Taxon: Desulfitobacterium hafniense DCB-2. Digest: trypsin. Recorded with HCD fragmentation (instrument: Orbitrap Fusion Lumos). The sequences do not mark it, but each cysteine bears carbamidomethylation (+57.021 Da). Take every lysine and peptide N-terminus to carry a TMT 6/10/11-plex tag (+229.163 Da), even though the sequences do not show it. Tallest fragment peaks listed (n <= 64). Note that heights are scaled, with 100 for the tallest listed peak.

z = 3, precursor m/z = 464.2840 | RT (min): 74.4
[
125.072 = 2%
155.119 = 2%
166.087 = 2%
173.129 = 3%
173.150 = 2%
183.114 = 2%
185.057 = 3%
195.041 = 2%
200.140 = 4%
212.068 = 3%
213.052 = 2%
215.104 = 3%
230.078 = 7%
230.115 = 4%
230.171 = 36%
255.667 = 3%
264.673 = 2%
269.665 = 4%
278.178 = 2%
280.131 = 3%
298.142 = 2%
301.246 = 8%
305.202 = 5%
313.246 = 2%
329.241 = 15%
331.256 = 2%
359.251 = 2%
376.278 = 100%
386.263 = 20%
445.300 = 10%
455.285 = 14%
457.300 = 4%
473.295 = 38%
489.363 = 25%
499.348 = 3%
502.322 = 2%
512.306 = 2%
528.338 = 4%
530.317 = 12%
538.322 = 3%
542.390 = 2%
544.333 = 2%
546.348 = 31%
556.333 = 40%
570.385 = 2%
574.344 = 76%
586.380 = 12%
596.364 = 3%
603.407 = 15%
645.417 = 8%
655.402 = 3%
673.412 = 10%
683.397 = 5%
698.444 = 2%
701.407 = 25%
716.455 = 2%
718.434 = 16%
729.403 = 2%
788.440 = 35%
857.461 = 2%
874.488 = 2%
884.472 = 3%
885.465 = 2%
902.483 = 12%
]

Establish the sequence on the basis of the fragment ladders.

The 3+ precursor ion, m/z 464.2840, has neutral mass 1389.830 Da.

The y ladder begins at 19.018 (water plus a proton) and is read from the C-terminus:
y1 376.278: +357.260 = K(+229.16)
y2 489.363: +113.085 = L/I
y3 603.407: +114.044 = N
y4 718.434: +115.027 = D
Taking the last y ion from MH+ leaves 672.40 = a gap of unknown composition

b series read N-terminus first; origin at a proton (1.007):
b1 329.241: +328.234 = V with the terminal +229.16
b2 386.263: +57.022 = G
b3 473.295: +87.032 = S
b4 574.344: +101.049 = T
b5 673.412: +99.068 = V
b6 788.440: +115.028 = D
b7 902.483: +114.043 = N
Taking water and the last b ion from MH+ leaves 470.34 = possibly K(+229.16) + L/I

VGSTVDNLK matches; calculated mass 1389.823 Da. Note that the steps do not separate L from I.

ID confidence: 99%
Ion assignments: 215.104 (internal VD) | 230.078 (internal DN) | 230.171 (tag ion) | 301.246 (a1) | 329.241 (b1) | 359.251 (y1-17) | 376.278 (y1) | 386.263 (b2) | 445.300 (a3) | 455.285 (b3-18) | 473.295 (b3) | 489.363 (y2) | 546.348 (a4) | 556.333 (b4-18) | 574.344 (b4) | 586.380 (y3-17) | 603.407 (y3) | 645.417 (a5) | 655.402 (b5-18) | 673.412 (b5) | 701.407 (y4-17) | 718.434 (y4) | 788.440 (b6) | 874.488 (a7) | 884.472 (b7-18) | 885.465 (b7-17) | 902.483 (b7)